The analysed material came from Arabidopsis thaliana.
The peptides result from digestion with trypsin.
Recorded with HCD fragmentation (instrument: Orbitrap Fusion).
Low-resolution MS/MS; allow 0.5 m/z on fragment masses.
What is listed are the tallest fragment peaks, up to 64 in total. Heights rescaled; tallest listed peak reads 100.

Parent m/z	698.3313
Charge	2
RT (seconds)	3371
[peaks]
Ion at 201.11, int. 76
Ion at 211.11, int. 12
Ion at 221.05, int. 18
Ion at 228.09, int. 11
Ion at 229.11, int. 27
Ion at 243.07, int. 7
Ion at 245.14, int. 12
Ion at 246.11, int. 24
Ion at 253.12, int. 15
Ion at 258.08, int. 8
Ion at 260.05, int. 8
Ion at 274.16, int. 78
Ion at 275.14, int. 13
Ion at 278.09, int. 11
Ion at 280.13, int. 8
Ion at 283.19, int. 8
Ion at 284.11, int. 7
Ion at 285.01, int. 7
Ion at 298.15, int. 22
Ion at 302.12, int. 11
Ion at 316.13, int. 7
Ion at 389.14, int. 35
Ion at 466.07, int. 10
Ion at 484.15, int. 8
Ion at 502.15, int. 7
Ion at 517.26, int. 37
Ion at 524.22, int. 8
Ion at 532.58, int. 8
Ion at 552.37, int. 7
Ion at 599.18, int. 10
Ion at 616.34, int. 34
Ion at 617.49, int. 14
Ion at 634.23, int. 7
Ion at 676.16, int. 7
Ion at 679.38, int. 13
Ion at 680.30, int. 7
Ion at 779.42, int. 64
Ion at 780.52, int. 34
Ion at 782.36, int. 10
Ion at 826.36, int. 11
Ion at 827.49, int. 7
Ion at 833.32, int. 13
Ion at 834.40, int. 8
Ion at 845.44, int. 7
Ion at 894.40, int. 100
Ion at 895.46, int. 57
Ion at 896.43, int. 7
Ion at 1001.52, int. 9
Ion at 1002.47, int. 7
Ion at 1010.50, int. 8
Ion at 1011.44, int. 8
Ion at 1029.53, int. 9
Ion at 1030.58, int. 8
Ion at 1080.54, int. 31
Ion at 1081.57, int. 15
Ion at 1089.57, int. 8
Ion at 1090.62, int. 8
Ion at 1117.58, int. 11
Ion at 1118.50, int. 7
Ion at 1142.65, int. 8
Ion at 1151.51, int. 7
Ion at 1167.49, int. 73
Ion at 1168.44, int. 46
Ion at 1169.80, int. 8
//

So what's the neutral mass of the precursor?
Take the m/z, subtract 1.00728, multiply what remains by 2, and you get 1394.648 Da.

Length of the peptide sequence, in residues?
Length: 11 residues.

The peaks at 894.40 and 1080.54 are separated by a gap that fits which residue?
The gap amounts to 186.14; the matching residue is tryptophan (W) at residue mass 186.08.

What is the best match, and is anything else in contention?
EVSWDYVQDVR [confident, 99%]

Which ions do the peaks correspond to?
201.11 [a2]; 211.11 [b2-H2O]; 229.11 [b2]; 274.16 [y2]; 298.15 [b3-H2O]; 316.13 [b3]; 389.14 [y3]; 484.15 [b4-H2O]; 502.15 [b4]; 517.26 [y4]; 599.18 [b5-H2O]; 616.34 [y5]; 617.49 [y5 isotope]; 779.42 [y6]; 780.52 [y6 isotope]; 894.40 [y7]; 895.46 [y7 isotope]; 1080.54 [y8]; 1081.57 [y8 isotope]; 1167.49 [y9]; 1168.44 [y9 isotope]